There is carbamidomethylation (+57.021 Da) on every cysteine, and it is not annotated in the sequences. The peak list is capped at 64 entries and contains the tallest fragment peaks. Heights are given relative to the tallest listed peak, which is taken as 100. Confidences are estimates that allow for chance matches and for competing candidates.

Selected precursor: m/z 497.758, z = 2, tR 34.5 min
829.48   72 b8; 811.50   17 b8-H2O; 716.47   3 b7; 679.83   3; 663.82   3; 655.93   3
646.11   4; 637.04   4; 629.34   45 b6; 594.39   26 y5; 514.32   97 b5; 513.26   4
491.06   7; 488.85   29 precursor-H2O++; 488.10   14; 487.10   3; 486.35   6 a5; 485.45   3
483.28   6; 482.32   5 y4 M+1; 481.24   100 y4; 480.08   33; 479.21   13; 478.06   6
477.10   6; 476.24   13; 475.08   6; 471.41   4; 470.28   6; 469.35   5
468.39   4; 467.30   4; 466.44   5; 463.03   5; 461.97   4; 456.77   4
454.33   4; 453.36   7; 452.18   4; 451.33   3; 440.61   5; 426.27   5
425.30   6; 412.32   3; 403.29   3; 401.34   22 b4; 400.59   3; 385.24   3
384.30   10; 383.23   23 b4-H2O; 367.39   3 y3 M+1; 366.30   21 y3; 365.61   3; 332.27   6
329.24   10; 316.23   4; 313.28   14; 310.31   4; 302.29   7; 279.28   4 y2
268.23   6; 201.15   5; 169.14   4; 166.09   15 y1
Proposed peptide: ASLEIDSLF
Conf.: very high
Mods: none | Chemical formula: C45H71N9O16 | Theoretical neutral mass: 993.5019 Da | Matched intensity: 63% | Backbone bonds with an ion: 5 of 8 | Protein: Heat shock 70 kDa protein 1A (HSPA1A, P0DMV8) | Protein positions: 280-288 | Organism: Homo sapiens | Neutral mass: 993.501 Da | Peptide ends: one end was not made by the enzyme | Residues whose order the peaks leave open: A1-E4

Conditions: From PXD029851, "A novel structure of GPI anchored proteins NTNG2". organism=Homo sapiens. The study examines which ethanolamine-phosphate on the GPI glycan (on the second or third mannose) bridges the GPI-anchored protein NTNG2. HA-tagged NTNG2 expressed in Expi293F cells was released by PI-PLC, purified, and its C-terminal GPI-linked peptide was characterised by LC-MS/MS. A single run is deposited. Sample conditions: strain: Expi293F; material: purified protein from PI-PLC-released cell supernatant; genotype: transient expression of HA-NTNG2; extract: HA affinity purification, in-gel chymotrypsin digest. Protease used: chymotrypsin. MS/MS acquired on LTQ Orbitrap Velos. Fragment tolerance: 0.5 m/z.